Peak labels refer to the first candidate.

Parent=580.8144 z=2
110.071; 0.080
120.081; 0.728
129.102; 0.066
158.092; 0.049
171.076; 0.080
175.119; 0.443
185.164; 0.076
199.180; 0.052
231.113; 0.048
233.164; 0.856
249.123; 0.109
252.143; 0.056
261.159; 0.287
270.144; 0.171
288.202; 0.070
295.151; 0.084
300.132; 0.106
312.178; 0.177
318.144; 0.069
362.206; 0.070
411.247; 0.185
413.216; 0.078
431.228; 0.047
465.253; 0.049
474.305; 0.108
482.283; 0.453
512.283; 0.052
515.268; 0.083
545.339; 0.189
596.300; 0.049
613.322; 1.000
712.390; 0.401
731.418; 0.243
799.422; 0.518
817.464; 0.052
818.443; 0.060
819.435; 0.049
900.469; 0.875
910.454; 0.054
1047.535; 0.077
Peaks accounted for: y1 175.119 | y2 312.178 | y3 411.247 | y4 482.283 | y5 613.322 | y6 712.390 | y7 799.422 | y8 900.469 | y9 1047.535 | b2 261.159 | b3 362.206 | y1-NH3 158.092 | y2-NH3 295.151 | y4-NH3 465.253 | y5-NH3 596.300 | y9-H2O²⁺ 515.268 | b4-H2O 431.228 | a2 233.164 | int(FT-H2O) 231.113 | int(FT) 249.123 | immonium H 110.071 | immonium F 120.081
Candidate: LFTSVMAVHR
Posterior probability: 99%
Precursor mass error: -2.5 ppm | Matched intensity: 80% | Protein match: BBSome complex member BBS5 (BBS5, Q8N3I7) | Taxon: Homo sapiens | Observed mass: 1159.614 Da

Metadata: The material is from Homo sapiens. The protease used was trypsin. Fragmentation technique: HCD.